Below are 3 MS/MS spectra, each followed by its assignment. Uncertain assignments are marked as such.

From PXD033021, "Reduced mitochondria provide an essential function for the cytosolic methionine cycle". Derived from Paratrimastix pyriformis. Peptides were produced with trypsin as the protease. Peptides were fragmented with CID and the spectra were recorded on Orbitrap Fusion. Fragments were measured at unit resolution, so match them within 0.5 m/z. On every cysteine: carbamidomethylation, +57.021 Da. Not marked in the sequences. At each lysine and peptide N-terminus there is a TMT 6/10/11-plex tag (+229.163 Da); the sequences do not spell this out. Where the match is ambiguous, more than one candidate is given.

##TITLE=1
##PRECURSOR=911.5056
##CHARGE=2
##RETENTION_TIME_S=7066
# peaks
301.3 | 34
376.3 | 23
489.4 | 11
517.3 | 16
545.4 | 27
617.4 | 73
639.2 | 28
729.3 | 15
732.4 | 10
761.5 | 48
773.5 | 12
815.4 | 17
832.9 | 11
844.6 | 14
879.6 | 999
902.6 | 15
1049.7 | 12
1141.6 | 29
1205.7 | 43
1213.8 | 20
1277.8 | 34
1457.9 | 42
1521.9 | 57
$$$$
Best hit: APFPMAVM[Oxidation]DQLK, 99%
Share of listed intensity explained: 88% | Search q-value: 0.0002
Peak labels: 376.3 y1, 489.4 y2, 617.4 y3, 879.6 y5, 1277.8 y9, 639.2 y9^2, 1521.9 y11, 761.5 y11^2, 301.3 b1, 545.4 b3, 773.5 b5, 844.6 b6, 1205.7 b9

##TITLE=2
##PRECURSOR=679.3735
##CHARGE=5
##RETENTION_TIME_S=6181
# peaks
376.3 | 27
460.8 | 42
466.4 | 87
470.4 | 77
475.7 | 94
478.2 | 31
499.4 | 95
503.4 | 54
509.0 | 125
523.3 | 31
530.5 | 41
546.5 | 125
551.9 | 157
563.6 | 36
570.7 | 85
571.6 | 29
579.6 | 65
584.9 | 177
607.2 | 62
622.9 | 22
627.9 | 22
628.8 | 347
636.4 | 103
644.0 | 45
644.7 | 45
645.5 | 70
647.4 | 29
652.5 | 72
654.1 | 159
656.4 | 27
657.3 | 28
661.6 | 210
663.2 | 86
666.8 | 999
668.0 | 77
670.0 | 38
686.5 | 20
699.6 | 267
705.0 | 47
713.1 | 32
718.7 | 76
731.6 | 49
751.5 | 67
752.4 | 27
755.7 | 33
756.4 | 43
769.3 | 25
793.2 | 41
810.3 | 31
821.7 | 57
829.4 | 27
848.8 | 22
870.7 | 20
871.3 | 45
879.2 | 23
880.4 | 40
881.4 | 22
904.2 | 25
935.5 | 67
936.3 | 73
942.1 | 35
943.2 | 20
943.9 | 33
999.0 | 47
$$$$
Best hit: AEKPAANMHVEVM[Oxidation]IPVLAHEVEM[Oxidation]K, 80%; alternatively AEKPAANM[Oxidation]HVEVMIPVLAHEVEM[Oxidation]K, 15%
The fragments leave the site open.
Peak labels under the best match: 523.3 y2, 652.5 y3, 751.5 y4, 880.4 y5, 699.6 y10^2, 570.7 b7^2, 636.4 b8^2, 628.8 b13^3, 752.4 y4 isotope, 881.4 y5 isotope

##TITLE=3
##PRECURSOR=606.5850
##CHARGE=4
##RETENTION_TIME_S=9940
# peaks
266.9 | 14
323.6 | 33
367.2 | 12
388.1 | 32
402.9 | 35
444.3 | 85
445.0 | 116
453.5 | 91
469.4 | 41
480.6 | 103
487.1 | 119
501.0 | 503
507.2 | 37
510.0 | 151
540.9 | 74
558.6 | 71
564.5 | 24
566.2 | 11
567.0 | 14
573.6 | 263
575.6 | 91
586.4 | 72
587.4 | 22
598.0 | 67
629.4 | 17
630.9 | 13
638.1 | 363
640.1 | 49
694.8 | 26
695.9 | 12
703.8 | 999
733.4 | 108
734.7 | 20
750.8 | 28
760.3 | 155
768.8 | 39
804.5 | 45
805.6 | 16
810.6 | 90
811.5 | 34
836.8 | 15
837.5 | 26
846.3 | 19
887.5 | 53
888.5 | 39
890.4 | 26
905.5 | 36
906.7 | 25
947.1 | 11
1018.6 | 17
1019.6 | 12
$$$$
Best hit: VEGAFATIMEWANEIKR, 99%
Share of listed intensity explained: 77% | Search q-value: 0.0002
Peak labels: 445.0 y5^2, 480.6 y6^2, 573.6 y7^2, 638.1 y8^2, 703.8 y9^2, 760.3 y10^2, 810.6 y11^2, 586.4 b4, 733.4 b5, 804.5 b6, 905.5 b7, 453.5 b7^2, 1018.6 b8, 510.0 b8^2, 575.6 b9^2, 640.1 b10^2, 887.5 b7-H2O, 501.0 b8-H2O^2, 587.4 b4 isotope, 805.6 b6 isotope, 906.7 b7 isotope, 1019.6 b8 isotope